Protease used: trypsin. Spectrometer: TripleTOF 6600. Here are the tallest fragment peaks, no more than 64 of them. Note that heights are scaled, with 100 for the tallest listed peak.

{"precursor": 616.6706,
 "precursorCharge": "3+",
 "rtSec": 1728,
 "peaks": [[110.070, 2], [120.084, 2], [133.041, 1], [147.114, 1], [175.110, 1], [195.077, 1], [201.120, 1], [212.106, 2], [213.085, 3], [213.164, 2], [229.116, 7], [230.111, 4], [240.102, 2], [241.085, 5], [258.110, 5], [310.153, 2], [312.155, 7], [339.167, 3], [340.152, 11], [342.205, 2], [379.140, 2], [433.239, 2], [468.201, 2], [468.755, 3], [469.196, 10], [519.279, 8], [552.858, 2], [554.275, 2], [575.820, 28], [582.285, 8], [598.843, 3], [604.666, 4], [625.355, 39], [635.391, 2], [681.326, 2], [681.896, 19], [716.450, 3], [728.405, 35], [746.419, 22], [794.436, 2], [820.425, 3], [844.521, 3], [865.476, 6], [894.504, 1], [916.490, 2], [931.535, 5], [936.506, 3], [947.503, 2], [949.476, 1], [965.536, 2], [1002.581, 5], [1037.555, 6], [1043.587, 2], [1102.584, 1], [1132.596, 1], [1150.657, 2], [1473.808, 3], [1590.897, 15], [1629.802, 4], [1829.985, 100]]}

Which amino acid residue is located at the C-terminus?
It is arginine (R).

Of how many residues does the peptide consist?
16 residues.

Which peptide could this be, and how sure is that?
QEVEIVLTAHPTQINR 99%

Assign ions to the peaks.
110.070,immonium H
230.111,a(2)
240.102,b(2)-H2O
241.085,b(2)-NH3
258.110,b(2)
310.153,internal-TAH
339.167,b(3)-H2O
340.152,b(3)-NH3
342.205,internal-VEI
433.239,y(7)++
468.755,y(8)++
469.196,b(4)-NH3
519.279,y(9)++
575.820,y(10)++
582.285,b(5)-NH3
625.355,y(11)++
681.896,y(12)++
728.405,y(6)
746.419,y(13)++
794.436,b(7)-NH3
865.476,y(7)
894.504,b(8)-H2O
936.506,y(8)
965.536,b(9)-H2O
1037.555,y(9)
1102.584,b(10)-H2O
1473.808,y(13)-H2O
1590.897,y(14)

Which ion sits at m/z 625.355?
The peak at m/z 625.355 is the ion y(11)++, which here means the last 11 residues (VLTAHPTQINR), charge 2+.

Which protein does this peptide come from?
phosphoenolpyruvate carboxylase (CEY00_Acc28561, A0A2R6PH86), residues 145 to 160.